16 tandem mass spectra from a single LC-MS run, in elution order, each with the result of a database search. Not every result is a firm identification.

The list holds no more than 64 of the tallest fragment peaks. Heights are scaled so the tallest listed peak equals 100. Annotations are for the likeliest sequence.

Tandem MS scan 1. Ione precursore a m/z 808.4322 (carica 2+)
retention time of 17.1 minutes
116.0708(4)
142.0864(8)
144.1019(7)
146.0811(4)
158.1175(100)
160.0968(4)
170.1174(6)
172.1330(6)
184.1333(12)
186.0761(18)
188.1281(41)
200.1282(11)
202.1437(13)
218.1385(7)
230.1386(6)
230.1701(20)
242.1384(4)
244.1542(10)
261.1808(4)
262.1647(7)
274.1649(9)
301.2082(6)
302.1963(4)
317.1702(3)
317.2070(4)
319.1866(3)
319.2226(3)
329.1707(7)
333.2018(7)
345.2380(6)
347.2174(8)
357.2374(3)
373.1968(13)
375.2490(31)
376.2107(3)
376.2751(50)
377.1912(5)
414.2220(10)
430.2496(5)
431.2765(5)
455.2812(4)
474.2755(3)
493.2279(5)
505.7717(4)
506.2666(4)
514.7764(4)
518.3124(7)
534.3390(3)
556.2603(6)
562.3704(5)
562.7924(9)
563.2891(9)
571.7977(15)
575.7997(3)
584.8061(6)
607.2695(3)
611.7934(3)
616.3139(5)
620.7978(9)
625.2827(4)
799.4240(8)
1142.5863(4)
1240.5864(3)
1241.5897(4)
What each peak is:
  376.2751 y1
  301.2082 b1
  430.2496 b2
  506.2666 b5(2+)
  563.2891 b6(2+)
  1240.5864 b7
  620.7978 b7(2+)
  474.2755 y2-17
  584.8061 y6-18(2+)
  611.7934 b7-18(2+)
  799.4240 precursor-18(2+)
  230.1701 intact tag
  1241.5897 b7 M+1
Sequence: (tmt)-AEADK(tmt)NDK(tmt), carrying a calcium ion in place of two protons (+37.947 Da) at an undetermined site
Est. probability: 0.90

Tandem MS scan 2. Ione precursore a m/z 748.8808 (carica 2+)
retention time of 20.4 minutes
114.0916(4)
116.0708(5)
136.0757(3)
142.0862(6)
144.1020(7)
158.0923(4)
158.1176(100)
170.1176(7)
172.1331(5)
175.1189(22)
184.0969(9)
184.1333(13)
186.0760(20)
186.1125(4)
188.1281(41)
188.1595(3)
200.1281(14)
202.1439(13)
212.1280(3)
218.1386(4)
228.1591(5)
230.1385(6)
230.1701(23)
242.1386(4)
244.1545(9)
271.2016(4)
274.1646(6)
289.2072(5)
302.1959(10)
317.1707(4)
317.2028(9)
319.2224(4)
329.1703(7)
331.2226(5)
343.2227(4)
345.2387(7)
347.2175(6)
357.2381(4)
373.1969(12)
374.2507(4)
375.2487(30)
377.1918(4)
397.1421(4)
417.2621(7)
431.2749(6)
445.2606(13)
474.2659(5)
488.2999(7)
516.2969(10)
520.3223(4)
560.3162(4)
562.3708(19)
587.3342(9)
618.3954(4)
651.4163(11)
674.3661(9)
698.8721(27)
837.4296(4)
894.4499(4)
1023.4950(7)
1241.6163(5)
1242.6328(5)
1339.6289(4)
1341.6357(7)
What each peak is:
  175.1189 y1
  474.2659 y3
  317.2028 b1
  445.2606 b2
  516.2969 b3
  587.3342 b4
  674.3661 b5
  837.4296 b6
  894.4499 b7
  1023.4950 b8
  158.0923 y1-17
  289.2072 a1
  417.2621 a2
  488.2999 a3
  136.0757 imm. Y
  230.1701 intact tag
Sequence: (tmt)-SQAASYGEAK(succ)R
Est. probability: 0.90

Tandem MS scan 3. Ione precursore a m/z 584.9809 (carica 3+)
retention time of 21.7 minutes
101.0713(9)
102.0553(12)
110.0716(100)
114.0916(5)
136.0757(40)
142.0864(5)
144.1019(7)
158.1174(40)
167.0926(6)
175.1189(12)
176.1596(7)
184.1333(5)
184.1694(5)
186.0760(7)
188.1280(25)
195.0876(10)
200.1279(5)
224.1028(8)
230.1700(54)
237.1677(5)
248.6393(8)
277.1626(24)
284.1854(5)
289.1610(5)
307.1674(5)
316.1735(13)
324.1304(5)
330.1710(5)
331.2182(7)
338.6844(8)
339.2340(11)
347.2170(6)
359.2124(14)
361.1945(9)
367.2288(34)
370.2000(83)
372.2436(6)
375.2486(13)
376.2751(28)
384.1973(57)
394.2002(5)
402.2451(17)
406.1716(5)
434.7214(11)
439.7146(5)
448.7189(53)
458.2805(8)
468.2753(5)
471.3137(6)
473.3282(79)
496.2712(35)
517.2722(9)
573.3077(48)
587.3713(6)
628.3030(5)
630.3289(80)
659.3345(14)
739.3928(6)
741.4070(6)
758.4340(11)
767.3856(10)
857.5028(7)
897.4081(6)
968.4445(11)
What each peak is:
  376.2751 y1
  473.3282 y2
  237.1677 y2(2+)
  587.3713 y3
  758.4340 y5
  857.5028 y6
  359.2124 b1
  458.2805 b2
  573.3077 b3
  630.3289 b4
  767.3856 b5
  384.1973 b5(2+)
  448.7189 b6(2+)
  741.4070 y5-17
  439.7146 b6-18(2+)
  331.2182 a1
  739.3928 a5
  167.0926 int. GH-28
  195.0876 int. GH
  324.1304 int. GHE
  102.0553 imm. E
  110.0716 imm. H
  230.1700 intact tag
Sequence: (tmt)-EVN(deam)GHEVGNNPK(tmt)
Est. probability: 0.99

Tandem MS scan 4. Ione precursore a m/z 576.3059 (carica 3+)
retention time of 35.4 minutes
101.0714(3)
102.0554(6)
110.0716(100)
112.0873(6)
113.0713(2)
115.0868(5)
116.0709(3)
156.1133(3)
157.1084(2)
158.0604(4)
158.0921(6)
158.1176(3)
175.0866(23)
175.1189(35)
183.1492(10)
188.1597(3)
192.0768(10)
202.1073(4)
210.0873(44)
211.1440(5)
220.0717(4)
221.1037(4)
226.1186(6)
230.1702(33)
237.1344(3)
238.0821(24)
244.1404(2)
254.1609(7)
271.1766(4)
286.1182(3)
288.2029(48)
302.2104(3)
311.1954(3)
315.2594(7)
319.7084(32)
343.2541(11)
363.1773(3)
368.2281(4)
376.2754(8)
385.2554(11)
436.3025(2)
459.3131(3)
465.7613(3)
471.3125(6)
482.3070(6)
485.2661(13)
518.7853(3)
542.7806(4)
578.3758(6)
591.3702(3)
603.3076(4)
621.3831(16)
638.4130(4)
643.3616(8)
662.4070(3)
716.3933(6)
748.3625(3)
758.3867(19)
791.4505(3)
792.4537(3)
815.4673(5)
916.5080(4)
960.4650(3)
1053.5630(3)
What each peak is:
  175.1189 y1
  288.2029 y2
  385.2554 y3
  638.4130 y5
  319.7084 y5(2+)
  485.2661 y7(2+)
  542.7806 y8(2+)
  343.2541 b1
  471.3125 b2
  643.3616 b4
  758.3867 b5
  960.4650 b6
  157.1084 y1-18
  158.0921 y1-17
  271.1766 y2-17
  368.2281 y3-17
  621.3831 y5-17
  311.1954 y5-17(2+)
  315.2594 a1
  101.0714 imm. Q
  102.0554 imm. E
  112.0873 imm. R-17
  230.1702 intact tag
Sequence: (tmt)-IQGDDW(ox)EPRPLR
Est. probability: 0.90

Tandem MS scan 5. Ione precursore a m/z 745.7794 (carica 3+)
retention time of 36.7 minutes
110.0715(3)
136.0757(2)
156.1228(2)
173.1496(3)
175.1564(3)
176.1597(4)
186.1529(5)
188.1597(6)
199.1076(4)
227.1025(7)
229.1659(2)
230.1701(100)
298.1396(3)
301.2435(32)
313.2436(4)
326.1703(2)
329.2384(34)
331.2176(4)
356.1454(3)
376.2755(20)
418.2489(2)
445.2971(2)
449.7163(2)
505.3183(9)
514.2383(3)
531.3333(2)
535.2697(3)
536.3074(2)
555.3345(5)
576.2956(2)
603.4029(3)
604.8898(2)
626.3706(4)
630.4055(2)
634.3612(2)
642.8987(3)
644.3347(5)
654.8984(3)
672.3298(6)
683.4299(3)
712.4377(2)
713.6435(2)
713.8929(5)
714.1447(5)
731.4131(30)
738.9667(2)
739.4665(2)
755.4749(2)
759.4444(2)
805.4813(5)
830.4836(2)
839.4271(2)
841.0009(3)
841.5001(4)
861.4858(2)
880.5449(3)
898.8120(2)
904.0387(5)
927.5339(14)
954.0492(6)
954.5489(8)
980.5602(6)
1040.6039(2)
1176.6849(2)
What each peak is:
  376.2755 y1
  505.3183 y2
  634.3612 y3
  731.4131 y4
  830.4836 y5
  927.5339 y6
  642.8987 y7(2+)
  805.4813 y9(2+)
  841.0009 y10(2+)
  954.0492 y12(2+)
  329.2384 b1
  555.3345 b3
  626.3706 b4
  654.8984 b7(2+)
  301.2435 a1
  199.1076 int. PE-28
  227.1025 int. PE
  298.1396 int. PEA
  326.1703 int. PK(succ)
  356.1454 int. PEE
  683.4299 int. PK(succ)K(tmt)
  980.5602 int. PEAPK(succ)K(tmt)
  230.1701 intact tag
  841.5001 y10(2+) M+1
  954.5489 y12(2+) M+1
Sequence: (tmt)-VPEAPK(succ)K(tmt)PVPEEK(tmt)
Est. probability: 0.85

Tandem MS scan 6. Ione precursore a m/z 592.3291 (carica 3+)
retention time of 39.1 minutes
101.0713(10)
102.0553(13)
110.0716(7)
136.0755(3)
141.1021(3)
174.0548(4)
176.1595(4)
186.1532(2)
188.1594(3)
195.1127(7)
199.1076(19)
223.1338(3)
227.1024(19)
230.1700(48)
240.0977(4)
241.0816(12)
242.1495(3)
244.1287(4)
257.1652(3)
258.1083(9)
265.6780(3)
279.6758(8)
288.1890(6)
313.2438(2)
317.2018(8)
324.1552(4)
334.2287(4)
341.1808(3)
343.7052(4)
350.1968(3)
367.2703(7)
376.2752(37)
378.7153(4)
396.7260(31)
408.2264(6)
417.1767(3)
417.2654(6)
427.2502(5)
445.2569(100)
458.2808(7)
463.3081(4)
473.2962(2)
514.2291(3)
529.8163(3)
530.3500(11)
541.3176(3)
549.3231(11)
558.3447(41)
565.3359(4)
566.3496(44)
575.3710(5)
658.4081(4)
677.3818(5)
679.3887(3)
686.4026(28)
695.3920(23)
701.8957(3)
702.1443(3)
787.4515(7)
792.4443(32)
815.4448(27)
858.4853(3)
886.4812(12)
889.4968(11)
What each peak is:
  376.2752 y1
  566.3496 y2
  695.3920 y3
  792.4443 y4
  396.7260 y4(2+)
  889.4968 y5
  317.2018 b1
  445.2569 b2
  558.3447 b3
  686.4026 b4
  815.4448 b5
  886.4812 b6
  549.3231 y2-17
  677.3818 y3-18
  427.2502 b2-18
  541.3176 b3-17
  417.2654 a2
  530.3500 a3
  658.4081 a4
  787.4515 a5
  858.4853 a6
  195.1127 int. PP
  199.1076 int. PE-28
  227.1024 int. PE
  240.0977 int. QE-18
  242.1495 int. QL
  258.1083 int. QE
  324.1552 int. PPE
  417.1767 int. PEW(kyn)
  514.2291 int. PPEW(kyn)
  101.0713 imm. Q
  102.0553 imm. E
  230.1700 intact tag
Sequence: (tmt)-SQLQEAPPEW(kyn)K(tmt)
Est. probability: 0.90

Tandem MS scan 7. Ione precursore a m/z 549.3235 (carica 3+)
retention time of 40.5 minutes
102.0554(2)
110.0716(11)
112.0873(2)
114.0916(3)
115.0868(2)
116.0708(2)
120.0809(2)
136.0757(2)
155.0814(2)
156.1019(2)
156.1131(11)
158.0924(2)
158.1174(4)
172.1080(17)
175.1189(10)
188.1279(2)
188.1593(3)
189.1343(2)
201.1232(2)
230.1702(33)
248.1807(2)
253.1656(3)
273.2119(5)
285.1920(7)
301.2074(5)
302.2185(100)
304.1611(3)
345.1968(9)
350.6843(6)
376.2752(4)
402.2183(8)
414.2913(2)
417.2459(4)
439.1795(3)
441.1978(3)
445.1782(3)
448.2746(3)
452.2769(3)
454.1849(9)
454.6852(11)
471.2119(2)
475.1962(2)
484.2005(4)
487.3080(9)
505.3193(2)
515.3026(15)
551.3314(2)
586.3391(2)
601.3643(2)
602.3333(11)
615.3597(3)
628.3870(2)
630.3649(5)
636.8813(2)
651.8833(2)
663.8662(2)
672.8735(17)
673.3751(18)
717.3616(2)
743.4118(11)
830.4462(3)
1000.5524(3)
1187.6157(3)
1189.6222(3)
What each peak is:
  189.1343 y1
  302.2185 y2
  417.2459 y3
  452.2769 y5(2+)
  345.1968 b1
  402.2183 b2
  515.3026 b3
  628.3870 b4
  743.4118 b5
  615.3597 b7(2+)
  672.8735 b8(2+)
  172.1080 y1-17
  285.1920 y2-17
  1000.5524 y6-18
  663.8662 b8-18(2+)
  487.3080 a3
  602.3333 int. DK(tmt)E
  717.3616 int. DK(tmt)ED
  102.0554 imm. E
  230.1702 intact tag
  673.3751 b8(2+) M+1
Sequence: (tmt)-DGIIDK(tmt)EDLR(me)
Est. probability: 0.85

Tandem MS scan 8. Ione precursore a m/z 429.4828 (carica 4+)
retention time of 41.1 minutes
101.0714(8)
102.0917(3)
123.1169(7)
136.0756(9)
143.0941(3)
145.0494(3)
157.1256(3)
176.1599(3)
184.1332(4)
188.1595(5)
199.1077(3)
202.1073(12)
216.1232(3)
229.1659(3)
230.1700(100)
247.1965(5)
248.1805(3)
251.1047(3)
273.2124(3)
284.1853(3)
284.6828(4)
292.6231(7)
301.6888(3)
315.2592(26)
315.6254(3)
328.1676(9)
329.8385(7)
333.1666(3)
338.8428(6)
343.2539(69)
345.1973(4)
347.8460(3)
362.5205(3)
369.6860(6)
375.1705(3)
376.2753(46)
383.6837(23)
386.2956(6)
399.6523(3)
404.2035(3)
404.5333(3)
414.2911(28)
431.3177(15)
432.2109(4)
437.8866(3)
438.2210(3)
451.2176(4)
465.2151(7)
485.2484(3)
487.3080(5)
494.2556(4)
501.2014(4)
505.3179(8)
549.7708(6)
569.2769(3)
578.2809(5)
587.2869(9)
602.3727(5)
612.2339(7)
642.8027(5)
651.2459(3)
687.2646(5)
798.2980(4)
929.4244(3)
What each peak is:
  376.2753 y1
  505.3179 y2
  602.3727 y3
  301.6888 y3(2+)
  587.2869 y8(2+)
  343.2539 b1
  414.2911 b2
  929.4244 b6
  487.3080 y2-18
  549.7708 y7-18(2+)
  578.2809 y8-18(2+)
  642.8027 y9-17(2+)
  315.2592 a1
  386.2956 a2
  101.0714 imm. Q
  136.0756 imm. Y
  230.1700 intact tag
Sequence: (tmt)-LAQGEYIAPEK(tmt) with a calcium ion in place of two protons (+37.947 Da); the site is not settled
Est. probability: 0.90

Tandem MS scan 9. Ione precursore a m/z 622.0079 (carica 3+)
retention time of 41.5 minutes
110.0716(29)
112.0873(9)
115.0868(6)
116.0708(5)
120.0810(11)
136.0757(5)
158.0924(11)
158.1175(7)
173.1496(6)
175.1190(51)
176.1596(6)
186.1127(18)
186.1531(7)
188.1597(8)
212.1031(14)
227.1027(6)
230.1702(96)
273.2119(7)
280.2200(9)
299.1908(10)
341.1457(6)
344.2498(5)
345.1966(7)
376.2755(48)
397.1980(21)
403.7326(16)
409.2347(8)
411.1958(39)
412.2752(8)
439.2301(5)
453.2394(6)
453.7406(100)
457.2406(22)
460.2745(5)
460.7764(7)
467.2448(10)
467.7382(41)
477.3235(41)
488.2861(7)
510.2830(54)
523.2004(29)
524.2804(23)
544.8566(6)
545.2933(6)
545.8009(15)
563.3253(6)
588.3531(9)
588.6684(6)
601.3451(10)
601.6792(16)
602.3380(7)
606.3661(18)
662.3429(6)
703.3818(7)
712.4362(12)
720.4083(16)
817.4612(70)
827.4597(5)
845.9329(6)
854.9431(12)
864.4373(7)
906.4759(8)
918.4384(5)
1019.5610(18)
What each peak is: none
Sequence: not identified

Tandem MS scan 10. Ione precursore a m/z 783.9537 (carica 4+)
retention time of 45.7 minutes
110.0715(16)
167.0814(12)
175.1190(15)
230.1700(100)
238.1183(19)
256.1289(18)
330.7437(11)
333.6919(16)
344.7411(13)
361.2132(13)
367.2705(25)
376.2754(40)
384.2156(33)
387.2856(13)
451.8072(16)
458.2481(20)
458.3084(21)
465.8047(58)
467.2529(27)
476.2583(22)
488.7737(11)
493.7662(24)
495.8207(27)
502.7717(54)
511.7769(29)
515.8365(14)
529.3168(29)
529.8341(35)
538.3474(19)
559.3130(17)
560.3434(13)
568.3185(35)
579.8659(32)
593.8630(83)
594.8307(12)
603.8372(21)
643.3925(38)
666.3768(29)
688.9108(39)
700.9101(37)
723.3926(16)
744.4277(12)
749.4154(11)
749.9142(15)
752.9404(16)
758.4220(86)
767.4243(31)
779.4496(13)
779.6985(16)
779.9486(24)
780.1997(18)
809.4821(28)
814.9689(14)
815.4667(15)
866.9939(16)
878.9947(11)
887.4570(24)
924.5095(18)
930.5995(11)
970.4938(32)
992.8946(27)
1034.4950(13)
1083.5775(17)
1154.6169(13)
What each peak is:
  376.2754 y1
  367.2705 y2(2+)
  495.8207 y4(2+)
  560.3434 y5(2+)
  688.9108 y8(2+)
  744.4277 y9-18(2+)
  779.4496 precursor-17(4+)
  230.1700 intact tag
  779.6985 precursor-17(4+) M+1
  779.9486 precursor-17(4+) M+2
  780.1997 precursor-17(4+) M+3
Sequence: (tmt)-VK(tmt)LEQQVDDLEGSLEQEK(tmt)K(tmt) at M+1
Est. probability: 0.20
Other candidates: (tmt)-VK(tmt)LEQQ(deam)VDDLEGSLEQEK(tmt)K(tmt) (0.05); (tmt)-VK(tmt)LEQ(deam)QVDDLEGSLEQEK(tmt)K(tmt) (0.05)

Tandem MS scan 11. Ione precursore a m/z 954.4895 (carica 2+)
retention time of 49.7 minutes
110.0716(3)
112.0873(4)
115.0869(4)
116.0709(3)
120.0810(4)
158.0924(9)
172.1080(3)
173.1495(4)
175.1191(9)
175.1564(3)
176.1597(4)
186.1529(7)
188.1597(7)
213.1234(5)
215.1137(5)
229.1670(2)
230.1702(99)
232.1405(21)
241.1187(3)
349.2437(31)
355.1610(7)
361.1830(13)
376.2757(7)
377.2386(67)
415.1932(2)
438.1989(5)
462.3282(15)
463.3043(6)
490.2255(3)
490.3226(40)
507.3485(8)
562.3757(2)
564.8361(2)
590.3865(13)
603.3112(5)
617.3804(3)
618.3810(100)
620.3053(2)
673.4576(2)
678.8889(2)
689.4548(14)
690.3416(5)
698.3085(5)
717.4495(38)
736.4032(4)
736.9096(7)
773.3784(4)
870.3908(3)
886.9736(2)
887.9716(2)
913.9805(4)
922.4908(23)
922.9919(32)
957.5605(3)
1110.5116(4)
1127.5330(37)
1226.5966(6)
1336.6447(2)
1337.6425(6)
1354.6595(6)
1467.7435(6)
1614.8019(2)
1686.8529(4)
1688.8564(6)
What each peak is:
  175.1191 y1
  232.1405 y2
  361.1830 y3
  490.2255 y4
  603.3112 y5
  690.3416 y6
  377.2386 b1
  490.3226 b2
  618.3810 b3
  717.4495 b4
  957.5605 b6
  158.0924 y1-17
  215.1137 y2-17
  773.3784 y7-64
  1127.5330 y10-64
  1226.5966 y11-64
  1354.6595 y12-64
  1467.7435 y13-64
  349.2437 a1
  462.3282 a2
  590.3865 a3
  689.4548 a4
  922.4908 precursor-64(2+)
  213.1234 int. PE(me)-28
  241.1187 int. PE(me)
  355.1610 int. PE(me)N
  112.0873 imm. R-17
  120.0810 imm. F
  230.1702 intact tag
  922.9919 precursor-64(2+) M+1
Sequence: (tmt)-FIQVPE(me)NM(ox)SIEEGR
Est. probability: 0.85

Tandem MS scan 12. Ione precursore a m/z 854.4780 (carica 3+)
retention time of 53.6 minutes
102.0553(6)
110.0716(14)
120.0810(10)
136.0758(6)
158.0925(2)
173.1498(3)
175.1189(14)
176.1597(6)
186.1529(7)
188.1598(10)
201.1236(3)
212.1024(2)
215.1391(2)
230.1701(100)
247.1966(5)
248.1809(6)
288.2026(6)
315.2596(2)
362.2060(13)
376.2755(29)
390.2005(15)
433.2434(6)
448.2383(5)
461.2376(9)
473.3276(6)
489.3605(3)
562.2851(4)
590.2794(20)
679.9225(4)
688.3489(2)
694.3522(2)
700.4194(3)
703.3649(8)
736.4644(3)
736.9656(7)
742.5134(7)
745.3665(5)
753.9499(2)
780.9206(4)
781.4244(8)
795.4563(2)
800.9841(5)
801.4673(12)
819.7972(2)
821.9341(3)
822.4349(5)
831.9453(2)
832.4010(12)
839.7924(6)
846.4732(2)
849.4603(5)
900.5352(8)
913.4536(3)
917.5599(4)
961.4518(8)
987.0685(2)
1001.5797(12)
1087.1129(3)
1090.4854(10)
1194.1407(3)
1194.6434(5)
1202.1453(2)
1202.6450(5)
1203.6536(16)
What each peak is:
  376.2755 y1
  489.3605 y2
  700.4194 y4
  801.4673 y5
  900.5352 y6
  1001.5797 y7
  679.9225 y8(2+)
  736.4644 y9(2+)
  800.9841 y10(2+)
  390.2005 b1
  461.2376 b2
  590.2794 b3
  703.3649 b4
  832.4010 b5
  961.4518 b6
  1090.4854 b7
  780.9206 b9(2+)
  822.4349 b10-18(2+)
  362.2060 a1
  433.2434 a2
  562.2851 a3
  102.0553 imm. E
  230.1701 intact tag
  781.4244 b9(2+) M+1
Sequence: (tmt)-C(cam)AELEEELK(tmt)TVTN(-nh3)NLK(tmt)
Est. probability: 0.35
Other candidates: (tmt)-C(cam)AELEEELK(tmt)TVTNN(-nh3)LK(tmt) (0.35)
The doubt is over which residue is modified.

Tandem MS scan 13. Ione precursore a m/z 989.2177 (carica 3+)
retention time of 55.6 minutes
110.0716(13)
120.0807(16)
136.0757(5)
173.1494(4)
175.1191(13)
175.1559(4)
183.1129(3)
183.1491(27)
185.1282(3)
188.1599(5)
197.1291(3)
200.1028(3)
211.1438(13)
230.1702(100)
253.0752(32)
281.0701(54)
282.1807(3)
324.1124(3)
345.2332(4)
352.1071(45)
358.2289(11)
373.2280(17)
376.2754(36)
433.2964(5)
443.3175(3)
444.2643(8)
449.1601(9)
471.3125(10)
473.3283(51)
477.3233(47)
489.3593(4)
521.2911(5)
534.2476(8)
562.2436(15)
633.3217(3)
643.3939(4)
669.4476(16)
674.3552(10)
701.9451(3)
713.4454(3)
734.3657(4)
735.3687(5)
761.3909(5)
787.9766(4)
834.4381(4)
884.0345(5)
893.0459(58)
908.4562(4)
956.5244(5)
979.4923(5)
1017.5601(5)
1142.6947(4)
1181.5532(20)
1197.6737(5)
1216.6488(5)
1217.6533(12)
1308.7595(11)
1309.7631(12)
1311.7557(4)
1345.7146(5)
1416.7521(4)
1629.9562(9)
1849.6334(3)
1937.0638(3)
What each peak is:
  376.2754 y1
  477.3233 y2
  1142.6947 y9
  787.9766 y12(2+)
  893.0459 y14(2+)
  373.2280 b1
  444.2643 b2
  674.3552 b4
  761.3909 b5
  908.4562 b6
  979.4923 b7
  1181.5532 b9
  884.0345 y14-18(2+)
  345.2332 a1
  643.3939 int. PILYR
  120.0807 imm. F
  136.0757 imm. Y
  230.1702 intact tag
Sequence: (tmt)-E(me)ATESFASDPILYRPVAVALDTK(tmt)
Est. probability: 0.90

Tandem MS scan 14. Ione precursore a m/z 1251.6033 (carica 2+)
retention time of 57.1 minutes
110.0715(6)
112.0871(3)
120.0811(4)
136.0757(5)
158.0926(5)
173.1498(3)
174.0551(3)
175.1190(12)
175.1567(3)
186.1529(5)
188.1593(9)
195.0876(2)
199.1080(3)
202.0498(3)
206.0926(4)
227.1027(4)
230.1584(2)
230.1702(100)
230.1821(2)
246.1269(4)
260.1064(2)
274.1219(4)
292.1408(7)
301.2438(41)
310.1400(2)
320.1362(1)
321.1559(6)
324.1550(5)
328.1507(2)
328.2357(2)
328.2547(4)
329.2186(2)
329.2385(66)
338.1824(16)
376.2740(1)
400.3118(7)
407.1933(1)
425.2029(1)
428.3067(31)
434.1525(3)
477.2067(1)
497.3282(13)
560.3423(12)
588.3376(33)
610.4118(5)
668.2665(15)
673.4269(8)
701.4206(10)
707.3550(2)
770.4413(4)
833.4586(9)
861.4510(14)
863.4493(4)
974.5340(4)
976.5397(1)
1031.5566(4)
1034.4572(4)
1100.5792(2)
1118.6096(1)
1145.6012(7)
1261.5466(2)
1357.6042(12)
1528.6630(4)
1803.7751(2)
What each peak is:
  175.1190 y1
  338.1824 y2
  1034.4572 y7
  1357.6042 y10
  1528.6630 y12
  329.2385 b1
  428.3067 b2
  588.3376 b3
  701.4206 b4
  861.4510 b5
  974.5340 b6
  1031.5566 b7
  1145.6012 b8
  158.0926 y1-17
  321.1559 y2-17
  668.2665 y4-17
  301.2438 a1
  400.3118 a2
  560.3423 a3
  673.4269 a4
  833.4586 a5
  199.1080 int. PE-28
  227.1027 int. PE
  246.1269 int. C(cam)I-28
  260.1064 int. VC(cam)
  274.1219 int. C(cam)I
  310.1400 int. PET-18
  324.1550 int. PPE
  328.1507 int. PET
  425.2029 int. PPET
  434.1525 int. C(cam)IC(cam)
  112.0871 imm. R-17
  120.0811 imm. F
  136.0757 imm. Y
  230.1702 intact tag
Sequence: (tmt)-VVC(cam)IC(cam)LGNPPETFTW(diox)EYR
Est. probability: 0.85

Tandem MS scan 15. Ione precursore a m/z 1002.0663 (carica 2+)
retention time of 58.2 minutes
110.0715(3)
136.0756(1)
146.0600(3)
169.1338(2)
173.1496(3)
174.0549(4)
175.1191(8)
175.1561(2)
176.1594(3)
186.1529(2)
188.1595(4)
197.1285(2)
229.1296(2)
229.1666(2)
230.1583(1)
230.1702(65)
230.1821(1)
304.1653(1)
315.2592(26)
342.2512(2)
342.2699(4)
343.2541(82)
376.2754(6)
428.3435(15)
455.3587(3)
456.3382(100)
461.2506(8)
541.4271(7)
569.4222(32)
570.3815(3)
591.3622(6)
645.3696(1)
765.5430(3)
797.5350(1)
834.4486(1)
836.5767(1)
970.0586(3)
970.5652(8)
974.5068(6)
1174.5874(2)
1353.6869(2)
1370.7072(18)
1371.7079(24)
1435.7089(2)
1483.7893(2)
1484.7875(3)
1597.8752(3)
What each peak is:
  175.1191 y1
  591.3622 y4
  834.4486 y6
  343.2541 b1
  456.3382 b2
  569.4222 b3
  765.5430 b5
  836.5767 b6
  461.2506 y3-17
  974.5068 y8-64
  1174.5874 y10-64
  1370.7072 y12-64
  1483.7893 y13-64
  315.2592 a1
  428.3435 a2
  541.4271 a3
  970.0586 precursor-64(2+)
  169.1338 int. PV-28
  197.1285 int. PV
  304.1653 int. IW(kyn)
  230.1702 intact tag
  1371.7079 y12-64 M+1
  1484.7875 y13-64 M+1
Sequence: (tmt)-LLIPVAEGM(ox)NEIW(kyn)LR
Est. probability: 0.85

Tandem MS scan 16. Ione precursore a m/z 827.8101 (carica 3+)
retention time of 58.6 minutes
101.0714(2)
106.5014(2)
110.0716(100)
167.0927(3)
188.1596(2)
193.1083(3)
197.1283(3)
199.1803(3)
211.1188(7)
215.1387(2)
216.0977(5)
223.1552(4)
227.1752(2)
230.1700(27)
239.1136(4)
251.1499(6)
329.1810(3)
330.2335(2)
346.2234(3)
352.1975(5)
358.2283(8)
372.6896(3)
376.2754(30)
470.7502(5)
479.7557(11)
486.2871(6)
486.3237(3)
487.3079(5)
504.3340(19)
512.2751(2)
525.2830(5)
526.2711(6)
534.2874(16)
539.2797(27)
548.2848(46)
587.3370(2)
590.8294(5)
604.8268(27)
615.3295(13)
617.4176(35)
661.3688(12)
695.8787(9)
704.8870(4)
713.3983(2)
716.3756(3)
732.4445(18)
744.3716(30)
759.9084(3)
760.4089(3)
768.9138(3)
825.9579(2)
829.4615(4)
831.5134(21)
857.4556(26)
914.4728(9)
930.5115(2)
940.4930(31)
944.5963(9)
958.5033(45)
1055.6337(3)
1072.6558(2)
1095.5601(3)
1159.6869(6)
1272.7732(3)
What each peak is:
  376.2754 y1
  504.3340 y2
  617.4176 y3
  732.4445 y4
  831.5134 y5
  944.5963 y6
  1072.6558 y7
  1159.6869 y8
  1272.7732 y9
  358.2283 b1
  486.2871 b2
  615.3295 b3
  744.3716 b4
  857.4556 b5
  958.5033 b6
  1095.5601 b7
  548.2848 b7(2+)
  604.8268 b8(2+)
  661.3688 b9(2+)
  704.8870 b10(2+)
  768.9138 b11(2+)
  486.3237 y2-18
  487.3079 y2-17
  1055.6337 y7-17
  940.4930 b6-18
  539.2797 b7-18(2+)
  695.8787 b10-18(2+)
  759.9084 b11-18(2+)
  330.2335 a1
  587.3370 a3
  716.3756 a4
  829.4615 a5
  930.5115 a6
  197.1283 int. IT-18
  199.1803 int. LL-28
  211.1188 int. TH-28
  215.1387 int. IT
  216.0977 int. SQ
  223.1552 int. HL-28
  227.1752 int. LL
  239.1136 int. TH
  251.1499 int. HL
  329.1810 int. LSQ
  352.1975 int. ITH
  101.0714 imm. Q
  110.0716 imm. H
  230.1700 intact tag
  760.4089 b11-18(2+) M+1
Sequence: (tmt)-QQEEITHLLSQIVDLQK(tmt) at M+1
Est. probability: 0.99

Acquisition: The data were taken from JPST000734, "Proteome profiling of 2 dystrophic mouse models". The sample comes from Mus musculus. Sample details: strain: C57BL/6 background; material: tibialis anterior muscle; health: mixed: healthy and Duchenne muscular dystrophy models; multiplexed genotypes: wild type, mdx, mdx52 (3 mice each); fraction: IEF fraction 55. The sample was digested using trypsin. Fragment spectra were generated by HCD and measured on Q Exactive.